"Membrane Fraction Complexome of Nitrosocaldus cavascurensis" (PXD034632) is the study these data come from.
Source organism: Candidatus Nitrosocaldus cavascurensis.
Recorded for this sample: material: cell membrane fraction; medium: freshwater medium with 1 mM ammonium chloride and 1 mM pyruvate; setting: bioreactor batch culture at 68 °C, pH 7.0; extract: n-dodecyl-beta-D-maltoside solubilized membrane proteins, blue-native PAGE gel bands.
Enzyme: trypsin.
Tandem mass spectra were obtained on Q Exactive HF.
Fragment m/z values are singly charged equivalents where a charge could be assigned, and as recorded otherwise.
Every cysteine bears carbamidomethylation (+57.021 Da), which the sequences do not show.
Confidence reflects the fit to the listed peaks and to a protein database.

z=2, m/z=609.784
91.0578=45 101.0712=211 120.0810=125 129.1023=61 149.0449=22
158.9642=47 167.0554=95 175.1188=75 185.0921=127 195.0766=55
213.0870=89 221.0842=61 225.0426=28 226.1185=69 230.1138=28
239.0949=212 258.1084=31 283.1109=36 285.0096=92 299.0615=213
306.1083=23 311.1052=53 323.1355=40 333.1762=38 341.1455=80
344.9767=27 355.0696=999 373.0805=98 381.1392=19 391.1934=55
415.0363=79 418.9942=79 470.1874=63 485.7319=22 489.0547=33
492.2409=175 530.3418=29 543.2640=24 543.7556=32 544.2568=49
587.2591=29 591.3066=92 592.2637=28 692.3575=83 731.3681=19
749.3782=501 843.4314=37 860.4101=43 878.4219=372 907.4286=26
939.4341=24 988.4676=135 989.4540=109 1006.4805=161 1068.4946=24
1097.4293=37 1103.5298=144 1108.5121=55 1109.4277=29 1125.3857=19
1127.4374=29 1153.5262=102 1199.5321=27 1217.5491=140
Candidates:
1) DPQEGTVTSER - firm, 99%
Elemental formula: C48H79N15O22
Explained intensity: 47%
Bond coverage: 9 of 10
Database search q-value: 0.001
Species: Candidatus Nitrosocaldus
Observed mass: 1217.553 Da
Specificity: one end was not made by the enzyme
Order not shown by the fragments: S9-E10
Matched peaks: y1 = 175.1188, y3 = 391.1934, y4 = 492.2409, y5 = 591.3066, y6 = 692.3575, y7 = 749.3782, y8 = 878.4219, y9 = 1006.4805, y10 = 1103.5298, b2 = 213.0870, b3 = 341.1455, b4 = 470.1874, y7-H2O = 731.3681, y8-H2O = 860.4101, y9-H2O = 988.4676, y9-NH3 = 989.4540, y10-H2O 2+ = 543.2640, y10-NH3 2+ = 543.7556, b2-H2O = 195.0766, b3-H2O = 323.1355, a2 = 185.0921, PQ internal = 226.1185, QE-CO internal = 230.1138, QE internal = 258.1084, imm. Q = 101.0712